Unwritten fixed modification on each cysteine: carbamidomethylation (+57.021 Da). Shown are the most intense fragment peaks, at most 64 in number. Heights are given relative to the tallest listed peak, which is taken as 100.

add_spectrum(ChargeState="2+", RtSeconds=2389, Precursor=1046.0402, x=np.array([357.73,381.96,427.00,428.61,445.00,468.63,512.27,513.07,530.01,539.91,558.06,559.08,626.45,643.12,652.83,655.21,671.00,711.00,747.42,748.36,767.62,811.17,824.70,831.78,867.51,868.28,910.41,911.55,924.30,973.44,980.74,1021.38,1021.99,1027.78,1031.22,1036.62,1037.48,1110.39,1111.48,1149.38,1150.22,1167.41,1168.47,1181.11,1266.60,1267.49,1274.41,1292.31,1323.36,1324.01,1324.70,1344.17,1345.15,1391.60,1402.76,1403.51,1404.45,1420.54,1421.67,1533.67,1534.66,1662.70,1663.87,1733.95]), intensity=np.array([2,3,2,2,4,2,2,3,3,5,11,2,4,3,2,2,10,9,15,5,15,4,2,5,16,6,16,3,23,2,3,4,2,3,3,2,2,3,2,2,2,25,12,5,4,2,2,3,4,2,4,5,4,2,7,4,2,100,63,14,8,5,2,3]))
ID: MLIAELPGVGAEYPMSREK, probability 99%
Modified residues: none; Formula: C92H151N23O28S2; Theoretical neutral mass: 2090.0540 Da; Precursor error: +5.6 ppm; Bonds covered: 9 of 18; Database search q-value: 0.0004; Taxon: Trichococcus patagoniensis; Measured neutral mass: 2090.066 Da; Order taken from the database: M1-I3, P7-G8, A11-E12, P14-K19
Fragment ions: 558.06 [b5], 559.08 [b5 13C], 643.12 [a6], 671.00 [b6], 711.00 [y13++], 747.42 [y6], 748.36 [y6 13C], 767.62 [y14++], 831.78 [y15++], 867.51 [y16++], 910.41 [y7], 911.55 [y7 13C], 924.30 [b9], 1021.38 [y8-H2O], 1110.39 [y9], 1111.48 [y9 13C], 1149.38 [y10-H2O], 1167.41 [y10], 1168.47 [y10 13C], 1266.60 [y11], 1267.49 [y11 13C], 1420.54 [y13], 1421.67 [y13 13C], 1533.67 [y14], 1534.66 [y14 13C], 1662.70 [y15], 1663.87 [y15 13C]

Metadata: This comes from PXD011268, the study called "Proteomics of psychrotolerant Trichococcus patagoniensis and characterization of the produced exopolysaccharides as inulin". The biological source of the sample is Trichococcus patagoniensis. Sample conditions: strain: DSM 18806T; material: cells; treatment: growth at 30 °C; extract: French press lysate, in-gel tryptic digest; fraction: gel slice a. The protease here was trypsin. The measurements used LTQ Orbitrap as the mass spectrometer and CID for fragmentation. Fragment m/z values are accurate only to about 0.5.